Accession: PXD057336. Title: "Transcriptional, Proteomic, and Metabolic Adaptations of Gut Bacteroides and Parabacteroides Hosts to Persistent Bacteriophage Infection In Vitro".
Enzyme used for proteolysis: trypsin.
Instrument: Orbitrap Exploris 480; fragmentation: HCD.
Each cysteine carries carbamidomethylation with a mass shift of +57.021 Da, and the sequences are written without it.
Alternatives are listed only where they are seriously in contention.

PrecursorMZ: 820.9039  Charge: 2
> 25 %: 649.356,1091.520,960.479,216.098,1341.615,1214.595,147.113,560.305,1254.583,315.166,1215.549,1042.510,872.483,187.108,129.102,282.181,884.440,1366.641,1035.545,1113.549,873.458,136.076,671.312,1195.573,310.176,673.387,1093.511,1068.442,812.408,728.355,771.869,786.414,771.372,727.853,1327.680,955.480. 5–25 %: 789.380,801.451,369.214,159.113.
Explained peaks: y1-H2O at 129.10; immonium Y at 136.08; y1 at 147.11; a2 at 159.11; b2 at 187.11; b3-H2O at 282.18; y2 at 310.18; b4-H2O at 369.21; y5 at 649.36; y11++ at 671.31; y12++ at 727.85; y12++ M+1 at 728.36; y13++ at 771.37; y13++ M+1 at 771.87; y6 at 786.41; y8 at 960.48; y9 at 1091.52; y10 at 1254.58; y11 at 1341.62
First choice: VSLSYMSSHPELYK
Assignment confidence: 99%
Modified residues: none
Formula: C74H113N17O23S
Theoretical neutral mass: 1639.7916 Da
Precursor mass error: +1.0 ppm
Intensity explained: 51%
Neutral mass: 1639.793 Da
Residues whose order the peaks leave open: P10-L12